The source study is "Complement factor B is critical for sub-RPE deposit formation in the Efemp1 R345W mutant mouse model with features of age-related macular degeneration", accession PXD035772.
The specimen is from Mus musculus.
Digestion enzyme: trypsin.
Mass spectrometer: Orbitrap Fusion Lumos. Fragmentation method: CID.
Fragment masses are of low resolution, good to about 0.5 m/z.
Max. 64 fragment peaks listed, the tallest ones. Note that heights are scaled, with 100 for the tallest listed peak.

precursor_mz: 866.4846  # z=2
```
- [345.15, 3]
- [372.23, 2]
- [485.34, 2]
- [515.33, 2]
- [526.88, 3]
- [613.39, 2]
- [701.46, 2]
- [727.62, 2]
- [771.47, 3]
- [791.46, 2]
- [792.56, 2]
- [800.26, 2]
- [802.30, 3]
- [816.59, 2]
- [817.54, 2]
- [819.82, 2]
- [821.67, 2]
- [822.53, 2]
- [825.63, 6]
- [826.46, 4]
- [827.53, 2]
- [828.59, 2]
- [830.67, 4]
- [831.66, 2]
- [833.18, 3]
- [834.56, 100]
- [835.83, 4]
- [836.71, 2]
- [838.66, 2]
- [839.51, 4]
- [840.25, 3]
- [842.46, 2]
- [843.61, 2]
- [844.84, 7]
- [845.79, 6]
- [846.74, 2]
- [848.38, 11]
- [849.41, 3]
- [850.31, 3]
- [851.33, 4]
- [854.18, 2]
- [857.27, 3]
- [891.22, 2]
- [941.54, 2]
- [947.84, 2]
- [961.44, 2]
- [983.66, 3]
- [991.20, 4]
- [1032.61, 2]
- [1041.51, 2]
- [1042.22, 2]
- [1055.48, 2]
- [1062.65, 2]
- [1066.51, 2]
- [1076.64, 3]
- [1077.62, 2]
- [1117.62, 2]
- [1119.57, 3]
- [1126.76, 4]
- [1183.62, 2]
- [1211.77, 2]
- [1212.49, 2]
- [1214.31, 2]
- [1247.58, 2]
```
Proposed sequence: [TMT6plex]-AAIQSAGLM[Oxidation]EILNR, 90%
PTMs: a TMT 6/10/11-plex tag on the N-terminus and oxidation on M9 | Chemical formula: C71[13C]4H131N20[15N]O23S | Calculated monoisotopic mass: 1730.9552 Da | Precursor mass error: -0.3 ppm | Bonds covered: 6 of 13 | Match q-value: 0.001 | Species: Mus musculus | Measured neutral mass: 1730.955 Da
Fragment ions:
372.23 → b2
485.34 → b3
613.39 → b4
771.47 → b6
828.59 → b7
941.54 → b8
1119.57 → y10
1247.58 → y11